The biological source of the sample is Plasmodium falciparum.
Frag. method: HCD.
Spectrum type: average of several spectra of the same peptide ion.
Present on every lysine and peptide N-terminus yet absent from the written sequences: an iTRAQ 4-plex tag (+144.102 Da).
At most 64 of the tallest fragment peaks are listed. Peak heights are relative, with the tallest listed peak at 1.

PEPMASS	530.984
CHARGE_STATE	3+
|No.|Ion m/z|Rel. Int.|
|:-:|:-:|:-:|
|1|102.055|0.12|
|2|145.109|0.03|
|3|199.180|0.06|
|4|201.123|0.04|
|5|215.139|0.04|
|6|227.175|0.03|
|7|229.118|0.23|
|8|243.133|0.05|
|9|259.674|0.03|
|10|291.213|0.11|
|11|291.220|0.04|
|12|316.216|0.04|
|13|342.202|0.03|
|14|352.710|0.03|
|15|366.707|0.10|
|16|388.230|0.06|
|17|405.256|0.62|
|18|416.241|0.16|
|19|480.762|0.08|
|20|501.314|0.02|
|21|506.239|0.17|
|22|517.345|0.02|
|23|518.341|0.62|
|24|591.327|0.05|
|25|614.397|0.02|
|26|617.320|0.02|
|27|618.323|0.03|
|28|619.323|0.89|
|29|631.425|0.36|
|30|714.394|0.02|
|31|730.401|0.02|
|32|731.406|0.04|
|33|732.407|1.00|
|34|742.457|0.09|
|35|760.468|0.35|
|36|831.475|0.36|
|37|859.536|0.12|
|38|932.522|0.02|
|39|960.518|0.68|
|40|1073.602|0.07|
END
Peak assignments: 291.213 y1, 405.256 y2, 518.341 y3, 259.674 y3++, 631.425 y4, 316.216 y4++, 760.468 y5, 859.536 y6, 506.239 b3, 619.323 b4, 732.407 b5, 831.475 b6, 960.518 b7, 1073.602 b8, 388.230 y2-NH3, 501.314 y3-NH3, 614.397 y4-NH3, 742.457 y5-H2O, 714.394 b5-H2O, 591.327 a4, 932.522 a7, 199.180 LI-CO internal, 201.123 VE-CO internal, 215.139 EL-CO internal, 227.175 LI internal, 229.118 VE internal, 243.133 EL internal, 342.202 IVE internal, 102.055 immonium E, 145.109 intact tag
Proposed sequence: TMELIVELLNK [99%]
Formula: C66[13C]6H127N15[15N]2O20S
Explained intensity: 92%
Order not shown by the fragments: T1-E3